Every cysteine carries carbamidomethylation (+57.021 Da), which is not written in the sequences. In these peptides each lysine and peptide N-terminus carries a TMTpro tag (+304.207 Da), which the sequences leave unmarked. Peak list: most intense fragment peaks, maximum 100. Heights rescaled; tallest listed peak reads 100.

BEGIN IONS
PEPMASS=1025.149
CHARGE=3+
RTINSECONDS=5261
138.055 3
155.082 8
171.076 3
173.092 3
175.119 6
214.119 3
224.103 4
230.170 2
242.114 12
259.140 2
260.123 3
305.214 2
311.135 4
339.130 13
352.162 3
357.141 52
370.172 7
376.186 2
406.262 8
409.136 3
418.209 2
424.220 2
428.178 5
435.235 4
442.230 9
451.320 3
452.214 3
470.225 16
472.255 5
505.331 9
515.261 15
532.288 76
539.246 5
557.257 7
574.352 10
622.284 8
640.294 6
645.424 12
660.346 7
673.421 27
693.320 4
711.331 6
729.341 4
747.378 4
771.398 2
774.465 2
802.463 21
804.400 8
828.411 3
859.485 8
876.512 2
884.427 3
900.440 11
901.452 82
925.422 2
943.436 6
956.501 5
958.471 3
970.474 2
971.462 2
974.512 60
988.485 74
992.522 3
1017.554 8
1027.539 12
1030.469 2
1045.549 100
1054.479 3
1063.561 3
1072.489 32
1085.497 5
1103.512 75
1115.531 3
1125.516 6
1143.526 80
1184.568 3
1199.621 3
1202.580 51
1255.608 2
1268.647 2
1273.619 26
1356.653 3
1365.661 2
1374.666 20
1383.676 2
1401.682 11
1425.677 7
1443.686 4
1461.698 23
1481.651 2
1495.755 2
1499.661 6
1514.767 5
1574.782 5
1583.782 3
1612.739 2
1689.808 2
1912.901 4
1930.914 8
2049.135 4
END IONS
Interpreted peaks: y1 at 175.119; y3 at 435.235; y4 at 532.288; y5 at 660.346; y6 at 747.378; y7 at 804.400; y8 at 901.452; y9 at 988.485; y10 at 1103.512; y11 at 1202.580; y12 at 1273.619; y13 at 1374.666; y14 at 1461.698; y15 at 1574.782; y16 at 1689.808; y19 at 1930.914; b1 at 406.262; b2 at 505.331; b4 at 771.398; b5 at 900.440; b7 at 1072.489; b8 at 1143.526; b12 at 1499.661; b13 at 1612.739; y3-NH3 at 418.209; y4-NH3 at 515.261; y8-NH3 at 884.427; y8-H2O(2+) at 442.230; y9-H2O at 970.474; y9-NH3 at 971.462; y10-H2O at 1085.497; y11-H2O at 1184.568; y12-H2O at 1255.608; y13-H2O at 1356.653; y14-H2O at 1443.686; y19-H2O at 1912.901; b3-H3PO4 at 574.352; b4-H3PO4 at 673.421; b5-H3PO4 at 802.463; b6-H3PO4 at 859.485; b7-H3PO4 at 974.512; b7-H2O at 1054.479; b8-H3PO4 at 1045.549; b8-H2O at 1125.516; b10-H3PO4 at 1199.621; b12-H3PO4 at 1401.682; b12-H2O at 1481.651; b13-H3PO4 at 1514.767; a8 at 1115.531; int PG at 155.082; int TA at 173.092; int PGS-H2O at 224.103; int PGS at 242.114; int STA at 260.123; int PGSD at 357.141; int PGSQ at 370.172; int PGSDL at 470.225; int PGSDLS at 557.257; cleaved tag at 305.214
Match: TVS[Phospho]VEGDAPGSDLSTAVDSPGSQPPYR
Chance of being right: 0.98
Mods: phosphorylation on S3 | Molecular formula: C121[13C]7H203N32[15N]2O51P | Theoretical neutral mass: 3072.4250 Da | Explained intensity: 86% | Bond coverage: 21 of 26 | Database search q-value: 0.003 | From protein: IQ motif and Sec7 domain ArfGEF 2 (Iqsec2, A0A8I6GKX8) | Position in protein: 244-270 | Taxon: Rattus norvegicus

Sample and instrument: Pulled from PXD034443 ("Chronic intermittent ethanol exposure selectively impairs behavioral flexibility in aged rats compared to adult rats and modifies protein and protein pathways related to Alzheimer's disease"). Sample: Rattus norvegicus. Experimental condition: material: hippocampus; time: young adult (8 weeks old at start); tmt mix: ethanol gavage and water gavage rats; fraction: 4. Protein cleavage by trypsin. What were the spectra measured on? Q Exactive HF.